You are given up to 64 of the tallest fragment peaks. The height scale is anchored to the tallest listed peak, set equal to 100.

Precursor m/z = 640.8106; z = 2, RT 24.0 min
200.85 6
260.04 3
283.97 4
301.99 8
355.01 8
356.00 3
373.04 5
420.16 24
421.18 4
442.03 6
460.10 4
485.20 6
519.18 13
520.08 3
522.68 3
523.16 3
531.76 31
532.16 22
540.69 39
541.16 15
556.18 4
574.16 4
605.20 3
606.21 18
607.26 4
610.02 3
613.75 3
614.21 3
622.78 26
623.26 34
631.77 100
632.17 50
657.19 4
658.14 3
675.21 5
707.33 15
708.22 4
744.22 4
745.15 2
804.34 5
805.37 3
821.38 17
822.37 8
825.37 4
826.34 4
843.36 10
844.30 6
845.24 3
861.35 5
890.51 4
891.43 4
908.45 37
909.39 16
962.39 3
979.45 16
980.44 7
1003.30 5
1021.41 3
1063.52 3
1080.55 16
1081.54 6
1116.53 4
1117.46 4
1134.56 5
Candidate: AETASNTSVC(cam)LK 0.99
Formula: C51H89N15O21S
Calculated mass: 1279.6078 Da
Error: -0.9 ppm
Intensity explained: 70%
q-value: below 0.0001
Stretches of unproven order: A1-E2
Annotated peaks:
ion	m/z
y2	260.04
y3	420.16
y4	519.18
y5	606.21
y6	707.33
y7	821.38
y8	908.45
y9	979.45
y10	1080.55
y10++	540.69
b3	301.99
b4	373.04
b5	460.10
b6	574.16
b7	675.21
b9	861.35
b10	1021.41
b11	1134.56
y7-NH3	804.34
y8-H2O	890.51
y9-NH3	962.39
y10-NH3	1063.52
y10-H2O++	531.76
b3-H2O	283.97
b4-H2O	355.01
b5-H2O	442.03
b6-H2O	556.18
b7-H2O	657.19
b8-H2O	744.22
b9-H2O	843.36
b10-H2O	1003.30
b11-H2O	1116.53
prec-H2O++	631.77
b4-H2O 13C	356.00
y3 13C	421.18
y4 13C	520.08
y5 13C	607.26
y6 13C	708.22
y7-NH3 13C	805.37
y7 13C	822.37
y8 13C	909.39
y9 13C	980.44
y10 13C	1081.54

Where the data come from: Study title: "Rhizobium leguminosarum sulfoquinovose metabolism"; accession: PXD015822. Source species: Rhizobium cf. leguminosarum. The study examines how Rhizobium leguminosarum metabolises sulfoquinovose by comparing whole-cell proteomes of cultures grown with and without sulfoquinovose. Five biological replicates per growth condition were analysed by label-free quantification. Whole-cell lysates in SDS buffer, acetone precipitation, urea/thiourea resuspension, TCEP reduction, chloroacetamide alkylation, overnight trypsin digestion, C18 StageTip cleanup; label-free DDA on LTQ Orbitrap Elite. Sample details: material: whole cell lysate; treatment: sulfoquinovose. The peptides result from digestion with trypsin. Precursors were fragmented using CID; instrument: LTQ Orbitrap Elite. Fragment tolerance: 0.5 m/z.